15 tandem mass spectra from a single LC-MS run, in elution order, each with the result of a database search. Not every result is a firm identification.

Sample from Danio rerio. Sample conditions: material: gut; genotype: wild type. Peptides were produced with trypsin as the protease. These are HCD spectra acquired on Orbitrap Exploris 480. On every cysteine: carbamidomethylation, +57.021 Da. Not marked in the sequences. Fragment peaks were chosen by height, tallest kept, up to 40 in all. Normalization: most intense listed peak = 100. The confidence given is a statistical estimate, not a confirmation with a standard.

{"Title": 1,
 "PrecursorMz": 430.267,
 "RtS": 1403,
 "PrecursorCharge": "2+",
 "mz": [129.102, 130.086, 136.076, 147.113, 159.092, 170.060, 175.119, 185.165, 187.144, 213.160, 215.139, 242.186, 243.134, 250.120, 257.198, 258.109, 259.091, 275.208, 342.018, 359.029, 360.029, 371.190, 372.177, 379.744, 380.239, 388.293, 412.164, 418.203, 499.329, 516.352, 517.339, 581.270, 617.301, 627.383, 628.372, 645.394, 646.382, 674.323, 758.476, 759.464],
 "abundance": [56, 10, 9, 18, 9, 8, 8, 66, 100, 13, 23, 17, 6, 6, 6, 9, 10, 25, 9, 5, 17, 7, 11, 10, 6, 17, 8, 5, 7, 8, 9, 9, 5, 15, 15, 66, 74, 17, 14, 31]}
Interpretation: VIEEIKK as its M+1 isotope (very likely, 90%); or TLQEKLK (long shot, 5%)
More than one sequence is compatible with the scan.
PTMs: none
Peak annotations, taking the likeliest candidate: 129.10 is y1-H2O, 130.09 is y1-NH3, 147.11 is y1, 185.17 is a2, 213.16 is b2, 257.20 is y2-H2O, 275.21 is y2, 372.18 is int. IEE, 380.24 is y6++, 388.29 is y3, 499.33 is y4-H2O, 517.34 is y4, 628.37 is y5-H2O, 646.38 is y5, 759.46 is y6

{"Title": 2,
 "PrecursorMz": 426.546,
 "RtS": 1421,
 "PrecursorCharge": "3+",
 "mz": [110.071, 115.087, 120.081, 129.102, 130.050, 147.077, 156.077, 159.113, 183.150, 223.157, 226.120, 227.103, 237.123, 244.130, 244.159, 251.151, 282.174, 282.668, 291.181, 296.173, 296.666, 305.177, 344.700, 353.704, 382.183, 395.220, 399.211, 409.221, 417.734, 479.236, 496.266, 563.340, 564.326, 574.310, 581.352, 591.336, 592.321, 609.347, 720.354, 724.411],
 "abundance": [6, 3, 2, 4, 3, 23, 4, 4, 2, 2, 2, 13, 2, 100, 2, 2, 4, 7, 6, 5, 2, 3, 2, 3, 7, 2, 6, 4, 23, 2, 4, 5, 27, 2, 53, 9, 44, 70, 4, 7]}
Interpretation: EELSVNDDKTK (toss-up, 50%); or none of these (toss-up, 50%)
Peak annotations: 129.10 is y1-H2O, 720.35 is y6

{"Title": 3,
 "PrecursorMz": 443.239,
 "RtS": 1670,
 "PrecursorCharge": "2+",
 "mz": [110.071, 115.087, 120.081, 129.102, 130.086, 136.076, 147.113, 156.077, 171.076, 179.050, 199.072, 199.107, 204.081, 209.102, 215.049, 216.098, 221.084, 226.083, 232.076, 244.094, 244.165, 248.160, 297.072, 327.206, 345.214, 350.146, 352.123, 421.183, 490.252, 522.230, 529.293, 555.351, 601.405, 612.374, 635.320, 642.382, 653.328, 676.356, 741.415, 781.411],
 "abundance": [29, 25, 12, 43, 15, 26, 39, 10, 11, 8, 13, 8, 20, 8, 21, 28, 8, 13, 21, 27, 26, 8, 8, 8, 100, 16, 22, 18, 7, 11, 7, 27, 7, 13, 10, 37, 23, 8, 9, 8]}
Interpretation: NESPIPTK (near certain, 99%)
PTMs: none
Peak annotations: 129.10 is y1-H2O, 130.09 is y1-NH3, 147.11 is y1, 216.10 is a2, 226.08 is b2-H2O, 244.09 is b2, 248.16 is y2, 327.21 is y3-H2O, 345.21 is y3, 555.35 is y5, 642.38 is y6

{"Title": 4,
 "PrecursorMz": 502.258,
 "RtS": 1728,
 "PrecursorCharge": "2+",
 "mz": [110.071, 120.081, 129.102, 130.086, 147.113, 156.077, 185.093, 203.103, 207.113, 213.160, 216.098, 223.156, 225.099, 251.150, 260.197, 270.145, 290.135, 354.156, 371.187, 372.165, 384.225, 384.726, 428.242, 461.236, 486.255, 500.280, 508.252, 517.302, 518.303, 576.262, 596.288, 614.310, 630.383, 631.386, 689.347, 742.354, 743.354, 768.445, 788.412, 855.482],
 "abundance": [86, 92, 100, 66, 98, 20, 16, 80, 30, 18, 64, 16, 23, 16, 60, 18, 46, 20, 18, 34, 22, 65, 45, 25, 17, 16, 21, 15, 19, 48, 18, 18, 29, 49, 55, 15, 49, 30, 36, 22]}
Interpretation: TNVLDGGAEK (near certain, 99%)
PTMs: none
Peak annotations: 129.10 is y1-H2O, 130.09 is y1-NH3, 147.11 is y1, 216.10 is b2, 461.24 is y5, 576.26 is y6, 689.35 is y7, 788.41 is y8

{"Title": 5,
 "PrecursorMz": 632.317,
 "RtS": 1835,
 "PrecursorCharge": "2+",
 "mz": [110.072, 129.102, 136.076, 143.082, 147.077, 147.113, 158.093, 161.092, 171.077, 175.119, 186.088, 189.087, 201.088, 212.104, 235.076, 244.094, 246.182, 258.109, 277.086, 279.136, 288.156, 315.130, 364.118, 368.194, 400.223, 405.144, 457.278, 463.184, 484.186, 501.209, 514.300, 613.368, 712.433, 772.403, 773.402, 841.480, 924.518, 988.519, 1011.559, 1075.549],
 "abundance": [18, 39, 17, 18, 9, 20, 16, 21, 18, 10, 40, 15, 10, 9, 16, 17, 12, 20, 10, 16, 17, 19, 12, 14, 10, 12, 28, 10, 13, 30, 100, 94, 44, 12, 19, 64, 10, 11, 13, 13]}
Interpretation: TSSM(ox)EVVGPNVK (near certain, 99%)
PTMs: oxidation on M4
Peak annotations: 129.10 is y1-H2O, 147.11 is y1, 161.09 is a2, 171.08 is b2-H2O, 189.09 is b2, 212.10 is int. PN, 235.08 is int. SM(ox), 246.18 is y2, 258.11 is b3-H2O, 277.09 is int. M(ox)E, 364.12 is int. SM(ox)E, 368.19 is int. VGPN, 405.14 is b4-H2O, 457.28 is y4, 463.18 is int. SM(ox)EV, 514.30 is y5, 613.37 is y6, 712.43 is y7, 841.48 is y8, 924.52 is y9-CH4SO, 988.52 is y9, 1075.55 is y10

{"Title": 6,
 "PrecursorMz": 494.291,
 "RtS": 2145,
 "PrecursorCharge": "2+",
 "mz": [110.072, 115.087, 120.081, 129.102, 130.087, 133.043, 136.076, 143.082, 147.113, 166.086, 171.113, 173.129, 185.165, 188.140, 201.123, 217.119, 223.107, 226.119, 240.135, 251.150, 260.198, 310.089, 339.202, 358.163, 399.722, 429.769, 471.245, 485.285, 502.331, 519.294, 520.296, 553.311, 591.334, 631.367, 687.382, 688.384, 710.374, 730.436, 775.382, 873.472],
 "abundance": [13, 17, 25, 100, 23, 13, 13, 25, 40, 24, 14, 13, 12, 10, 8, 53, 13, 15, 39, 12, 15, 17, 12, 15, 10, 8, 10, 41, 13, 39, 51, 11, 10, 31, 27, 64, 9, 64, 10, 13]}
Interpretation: EKVEELLK (very likely, 90%)
PTMs: none
Peak annotations: 129.10 is y1-H2O, 130.09 is y1-NH3, 147.11 is y1, 240.14 is b2-H2O, 260.20 is y2, 339.20 is b3-H2O, 358.16 is int. VEE, 429.77 is y7++, 471.25 is int. VEEL, 485.29 is prec-H2O++, 631.37 is y5, 710.37 is b6-H2O, 730.44 is y6

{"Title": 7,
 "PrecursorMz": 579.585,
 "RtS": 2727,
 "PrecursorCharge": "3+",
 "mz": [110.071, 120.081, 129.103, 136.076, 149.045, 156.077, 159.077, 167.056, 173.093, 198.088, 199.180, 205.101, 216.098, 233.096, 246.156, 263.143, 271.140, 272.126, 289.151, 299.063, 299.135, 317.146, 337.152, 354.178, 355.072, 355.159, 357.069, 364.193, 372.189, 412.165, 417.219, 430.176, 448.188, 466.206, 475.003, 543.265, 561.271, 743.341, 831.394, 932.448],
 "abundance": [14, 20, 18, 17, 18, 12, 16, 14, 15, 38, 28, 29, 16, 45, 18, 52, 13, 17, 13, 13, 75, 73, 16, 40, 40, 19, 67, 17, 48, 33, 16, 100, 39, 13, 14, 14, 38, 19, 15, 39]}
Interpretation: DATESFEDVGHSTDAR (toss-up, 50%); or none of these (toss-up, 50%)
Peak annotations: 110.07 is imm H, 120.08 is imm F, 159.08 is a2, 246.16 is y2, 743.34 is y7

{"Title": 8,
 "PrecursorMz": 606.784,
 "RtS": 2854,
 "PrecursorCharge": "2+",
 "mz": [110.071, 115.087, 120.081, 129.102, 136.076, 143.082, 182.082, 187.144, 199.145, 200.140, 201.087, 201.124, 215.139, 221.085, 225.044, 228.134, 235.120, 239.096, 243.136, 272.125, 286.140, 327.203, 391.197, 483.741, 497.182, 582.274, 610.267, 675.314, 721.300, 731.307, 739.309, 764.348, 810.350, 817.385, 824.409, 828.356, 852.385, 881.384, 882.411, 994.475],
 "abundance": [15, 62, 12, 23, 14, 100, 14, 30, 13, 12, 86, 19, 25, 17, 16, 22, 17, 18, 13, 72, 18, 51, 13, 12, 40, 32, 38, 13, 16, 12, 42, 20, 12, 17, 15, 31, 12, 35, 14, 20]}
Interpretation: AAELPHM(ox)DIEA (near certain, 99%)
PTMs: oxidation on M7
Peak annotations: 110.07 is imm H, 115.09 is a2, 143.08 is b2, 201.09 is y2-H2O, 215.14 is int. EL-CO, 235.12 is int. PH, 243.14 is int. EL, 272.13 is b3, 497.18 is int. PHM(ox)D, 610.27 is int. PHM(ox)DI, 731.31 is y6, 739.31 is int. PHM(ox)DIE, 810.35 is y7-H2O, 817.39 is b8-CH4SO, 828.36 is y7, 881.38 is b8, 994.48 is b9

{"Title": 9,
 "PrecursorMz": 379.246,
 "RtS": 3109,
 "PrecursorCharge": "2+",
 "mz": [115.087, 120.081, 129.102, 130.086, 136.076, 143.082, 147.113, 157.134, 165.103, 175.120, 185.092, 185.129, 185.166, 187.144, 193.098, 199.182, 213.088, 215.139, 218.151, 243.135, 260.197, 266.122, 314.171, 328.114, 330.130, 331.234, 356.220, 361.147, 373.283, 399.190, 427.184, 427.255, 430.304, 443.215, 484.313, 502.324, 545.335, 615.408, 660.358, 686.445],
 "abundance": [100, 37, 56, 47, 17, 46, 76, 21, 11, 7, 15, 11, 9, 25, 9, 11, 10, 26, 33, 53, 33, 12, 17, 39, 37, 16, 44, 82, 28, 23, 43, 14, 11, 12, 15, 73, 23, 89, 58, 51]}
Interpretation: AAIELIK (near certain, 99%)
PTMs: none
Peak annotations: 115.09 is a2, 129.10 is y1-H2O, 130.09 is y1-NH3, 143.08 is b2, 147.11 is y1, 157.13 is int. AI-CO, 185.13 is int. AI, 215.14 is int. IE-CO, 243.14 is int. IE, 260.20 is y2, 314.17 is int. AIE, 356.22 is int. IEL, 373.28 is y3, 427.26 is int. AIEL, 484.31 is y4-H2O, 502.32 is y4, 615.41 is y5, 686.45 is y6

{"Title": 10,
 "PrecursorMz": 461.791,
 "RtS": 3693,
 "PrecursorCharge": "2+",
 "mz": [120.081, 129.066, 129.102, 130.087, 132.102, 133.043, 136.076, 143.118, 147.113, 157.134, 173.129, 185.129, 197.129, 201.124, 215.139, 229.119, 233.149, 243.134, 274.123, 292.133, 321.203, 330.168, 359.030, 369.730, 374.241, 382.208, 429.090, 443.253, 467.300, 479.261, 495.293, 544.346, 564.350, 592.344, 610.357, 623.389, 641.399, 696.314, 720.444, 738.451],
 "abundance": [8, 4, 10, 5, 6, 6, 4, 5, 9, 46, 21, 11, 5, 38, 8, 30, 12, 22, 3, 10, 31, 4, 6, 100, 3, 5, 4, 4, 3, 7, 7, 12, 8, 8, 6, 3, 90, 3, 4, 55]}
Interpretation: AIPPGLNLK (near certain, 99%)
PTMs: none
Peak annotations: 129.10 is y1-H2O, 130.09 is y1-NH3, 147.11 is y1, 157.13 is a2, 185.13 is b2, 321.20 is y6++, 369.73 is y7++, 374.24 is y3, 382.21 is int. PGLN, 479.26 is int. PPGLN, 495.29 is int. PGLNL, 544.35 is y5, 592.34 is int. PPGLNL, 641.40 is y6, 738.45 is y7

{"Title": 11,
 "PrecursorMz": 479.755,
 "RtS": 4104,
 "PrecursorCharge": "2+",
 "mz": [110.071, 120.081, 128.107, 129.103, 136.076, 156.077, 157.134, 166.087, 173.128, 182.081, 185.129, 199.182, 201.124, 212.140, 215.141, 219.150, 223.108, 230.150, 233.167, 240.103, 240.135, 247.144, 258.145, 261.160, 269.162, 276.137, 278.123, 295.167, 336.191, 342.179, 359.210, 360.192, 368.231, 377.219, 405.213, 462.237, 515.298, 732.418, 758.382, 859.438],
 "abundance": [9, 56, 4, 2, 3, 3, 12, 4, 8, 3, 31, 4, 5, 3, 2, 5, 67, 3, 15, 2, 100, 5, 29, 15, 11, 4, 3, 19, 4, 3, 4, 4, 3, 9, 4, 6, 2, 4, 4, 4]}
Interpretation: VTNEFVHI (very likely, 85%); or none of these (long shot, 15%)
PTMs: none
Peak annotations: 110.07 is imm H, 120.08 is imm F, 173.13 is a2, 201.12 is b2, 269.16 is y2, 368.23 is y3, 515.30 is y4, 758.38 is y6, 859.44 is y7

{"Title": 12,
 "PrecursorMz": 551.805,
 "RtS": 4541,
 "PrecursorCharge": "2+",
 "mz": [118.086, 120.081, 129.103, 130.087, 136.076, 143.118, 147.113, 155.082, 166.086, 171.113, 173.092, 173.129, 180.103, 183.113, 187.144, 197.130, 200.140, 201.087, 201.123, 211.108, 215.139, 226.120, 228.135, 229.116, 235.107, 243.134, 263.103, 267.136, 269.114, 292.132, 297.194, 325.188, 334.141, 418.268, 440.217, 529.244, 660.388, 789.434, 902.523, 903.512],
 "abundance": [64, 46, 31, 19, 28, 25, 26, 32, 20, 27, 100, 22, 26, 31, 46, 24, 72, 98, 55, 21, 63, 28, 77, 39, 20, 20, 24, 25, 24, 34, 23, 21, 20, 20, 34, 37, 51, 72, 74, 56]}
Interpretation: AELEELTGIK (near certain, 99%)
PTMs: none
Peak annotations: 129.10 is y1-H2O, 130.09 is y1-NH3, 147.11 is y1, 173.09 is a2, 201.09 is b2, 418.27 is y4, 660.39 is y6, 789.43 is y7, 902.52 is y8

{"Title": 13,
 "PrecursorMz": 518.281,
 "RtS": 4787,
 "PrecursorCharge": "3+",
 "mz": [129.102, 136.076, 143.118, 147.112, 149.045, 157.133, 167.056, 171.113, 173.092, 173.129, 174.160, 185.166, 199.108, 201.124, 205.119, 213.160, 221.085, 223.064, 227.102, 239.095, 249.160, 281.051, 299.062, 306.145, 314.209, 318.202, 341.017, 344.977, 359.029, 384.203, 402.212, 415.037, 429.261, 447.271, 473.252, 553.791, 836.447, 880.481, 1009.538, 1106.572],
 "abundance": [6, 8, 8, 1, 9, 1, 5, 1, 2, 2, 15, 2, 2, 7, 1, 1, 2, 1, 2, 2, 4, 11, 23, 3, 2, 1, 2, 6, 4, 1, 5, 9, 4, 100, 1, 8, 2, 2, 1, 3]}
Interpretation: GLYIPEYEEALKK (likely, 80%); or none of these (long shot, 20%)
Peak annotations: 129.10 is y1-H2O, 136.08 is imm Y, 143.12 is a2, 147.11 is y1, 171.11 is b2, 553.79 is y9++, 880.48 is y7, 1009.54 is y8, 1106.57 is y9

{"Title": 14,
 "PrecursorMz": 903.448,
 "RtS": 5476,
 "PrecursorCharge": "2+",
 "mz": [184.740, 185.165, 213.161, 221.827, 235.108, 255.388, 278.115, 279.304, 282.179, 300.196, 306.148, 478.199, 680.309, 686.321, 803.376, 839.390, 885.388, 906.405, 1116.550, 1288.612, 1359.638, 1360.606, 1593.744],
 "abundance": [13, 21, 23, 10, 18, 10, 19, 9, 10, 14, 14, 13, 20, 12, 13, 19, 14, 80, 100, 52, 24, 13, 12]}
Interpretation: VLSFAGDPLPESESTEK (very likely, 90%)
PTMs: none
Peak annotations: 185.17 is a2, 213.16 is b2, 235.11 is int. SF, 282.18 is b3-H2O, 300.20 is b3, 306.15 is int. SFA, 680.31 is y6, 906.41 is y8, 1116.55 is y10, 1288.61 is y12, 1359.64 is y13, 1593.74 is y15

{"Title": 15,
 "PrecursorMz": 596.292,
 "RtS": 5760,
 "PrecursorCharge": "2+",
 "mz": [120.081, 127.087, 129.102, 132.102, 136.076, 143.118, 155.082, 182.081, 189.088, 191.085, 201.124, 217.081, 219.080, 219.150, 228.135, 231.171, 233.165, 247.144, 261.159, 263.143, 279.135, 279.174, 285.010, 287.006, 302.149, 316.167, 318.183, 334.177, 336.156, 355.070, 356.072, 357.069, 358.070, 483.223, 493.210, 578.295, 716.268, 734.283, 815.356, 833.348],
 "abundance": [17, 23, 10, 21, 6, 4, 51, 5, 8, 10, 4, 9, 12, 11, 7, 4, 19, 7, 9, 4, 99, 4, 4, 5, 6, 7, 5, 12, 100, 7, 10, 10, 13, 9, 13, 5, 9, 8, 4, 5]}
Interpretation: SESETEAVAGVL (very likely, 85%); or none of these (long shot, 15%)
PTMs: none
Peak annotations: 132.10 is y1, 189.09 is a2, 217.08 is b2, 231.17 is y2, 716.27 is b7-H2O, 734.28 is b7, 815.36 is b8-H2O, 833.35 is b8